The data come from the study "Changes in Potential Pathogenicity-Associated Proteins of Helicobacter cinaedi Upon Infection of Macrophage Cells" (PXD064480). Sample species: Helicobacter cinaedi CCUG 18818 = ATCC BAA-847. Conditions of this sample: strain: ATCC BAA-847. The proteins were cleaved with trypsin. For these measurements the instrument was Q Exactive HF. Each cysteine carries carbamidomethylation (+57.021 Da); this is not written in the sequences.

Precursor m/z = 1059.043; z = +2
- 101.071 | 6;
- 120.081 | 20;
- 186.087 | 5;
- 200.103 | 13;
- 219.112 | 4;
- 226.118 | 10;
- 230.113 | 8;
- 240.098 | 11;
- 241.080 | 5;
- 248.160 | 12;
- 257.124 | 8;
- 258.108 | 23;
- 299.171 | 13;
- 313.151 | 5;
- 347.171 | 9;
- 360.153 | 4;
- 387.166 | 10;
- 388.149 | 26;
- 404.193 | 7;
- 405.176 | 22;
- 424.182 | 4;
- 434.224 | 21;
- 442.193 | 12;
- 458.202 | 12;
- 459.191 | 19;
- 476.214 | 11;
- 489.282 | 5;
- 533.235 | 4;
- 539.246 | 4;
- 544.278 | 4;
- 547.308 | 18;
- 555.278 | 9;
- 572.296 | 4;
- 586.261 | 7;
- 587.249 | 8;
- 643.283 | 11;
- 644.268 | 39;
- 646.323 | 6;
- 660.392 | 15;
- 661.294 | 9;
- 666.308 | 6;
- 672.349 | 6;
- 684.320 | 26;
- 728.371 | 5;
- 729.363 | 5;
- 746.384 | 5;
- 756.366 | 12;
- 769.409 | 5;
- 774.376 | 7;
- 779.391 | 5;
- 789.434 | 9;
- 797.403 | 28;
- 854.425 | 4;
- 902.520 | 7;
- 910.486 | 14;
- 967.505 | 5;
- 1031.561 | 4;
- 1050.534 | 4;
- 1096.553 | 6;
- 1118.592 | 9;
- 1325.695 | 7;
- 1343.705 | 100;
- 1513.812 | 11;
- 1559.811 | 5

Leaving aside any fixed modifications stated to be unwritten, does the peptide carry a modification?
The answer is no.

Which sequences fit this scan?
{"QEFAQGIPQSELEIIGETK": "firm"}

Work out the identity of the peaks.
  101.071 a1
  120.081 imm. F
  186.087 internal QG
  200.103 internal AQ
  219.112 internal FA
  226.118 internal PQ
  230.113 a2
  240.098 b2-H2O
  241.080 b2-NH3
  248.160 y2
  257.124 internal AQG
  258.108 b2
  299.171 internal QGI
  313.151 internal PQS
  347.171 internal FAQ
  387.166 b3-H2O
  388.149 b3-NH3
  404.193 internal FAQG
  405.176 b3
  434.224 y4
  442.193 internal PQSE
  458.202 b4-H2O
  459.191 b4-NH3
  476.214 b4
  547.308 y5
  555.278 internal PQSEL
  586.261 b5-H2O
  587.249 b5-NH3
  643.283 b6-H2O
  644.268 b6-NH3
  660.392 y6
  661.294 b6
  672.349 y12^2
  684.320 internal PQSELE
  746.384 a7
  756.366 b7-H2O
  774.376 b7
  789.434 y7
  902.520 y8
  1031.561 y9
  1050.534 prec-NH3^2
  1118.592 y10
  1325.695 y12-H2O
  1343.705 y12
  1513.812 y14

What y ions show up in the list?
y2, y4, y5, y6, y7, y8, y9, y10, y12 and y14.

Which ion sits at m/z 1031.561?
You are looking at y9 at m/z 1031.561, which corresponds to the last 9 residues (ELEIIGETK), charge 1+.

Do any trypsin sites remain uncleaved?
None.